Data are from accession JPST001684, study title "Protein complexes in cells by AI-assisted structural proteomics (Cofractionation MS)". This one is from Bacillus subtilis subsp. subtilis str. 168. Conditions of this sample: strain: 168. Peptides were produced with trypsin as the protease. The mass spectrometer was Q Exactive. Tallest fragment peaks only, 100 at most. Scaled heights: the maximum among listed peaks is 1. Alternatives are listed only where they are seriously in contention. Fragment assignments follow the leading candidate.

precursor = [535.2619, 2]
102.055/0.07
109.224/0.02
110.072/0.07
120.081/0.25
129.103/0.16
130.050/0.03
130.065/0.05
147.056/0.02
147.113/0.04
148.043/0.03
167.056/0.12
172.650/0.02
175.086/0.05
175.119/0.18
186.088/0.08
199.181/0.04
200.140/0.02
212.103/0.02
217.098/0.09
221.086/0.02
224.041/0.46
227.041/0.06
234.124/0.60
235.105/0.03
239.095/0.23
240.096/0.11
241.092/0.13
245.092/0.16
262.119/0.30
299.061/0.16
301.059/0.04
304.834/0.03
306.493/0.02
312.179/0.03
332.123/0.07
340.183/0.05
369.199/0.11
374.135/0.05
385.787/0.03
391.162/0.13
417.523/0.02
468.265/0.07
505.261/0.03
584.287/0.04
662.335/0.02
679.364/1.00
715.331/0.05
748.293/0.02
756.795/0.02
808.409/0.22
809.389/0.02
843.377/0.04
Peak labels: 175.119 is y1, 312.179 is y2, 369.199 is y3, 468.265 is y4, 679.364 is y6, 340.183 is y6++, 808.409 is y7, 262.119 is b2, 391.162 is b3, 662.335 is y6-NH3, 245.092 is b2-NH3, 374.135 is b3-NH3, 234.124 is a2, 212.103 is int(PN), 102.055 is imm E, 110.072 is imm H, 120.081 is imm F
Match: NFEPNVGHR
P(correct): 99%
Alternatives: none in contention
Mods: none | Matched intensity: 58% | Protein: Rifampicin phosphotransferase (rph, O34309) | Position in protein: 611-619 | Observed mass: 1068.509 Da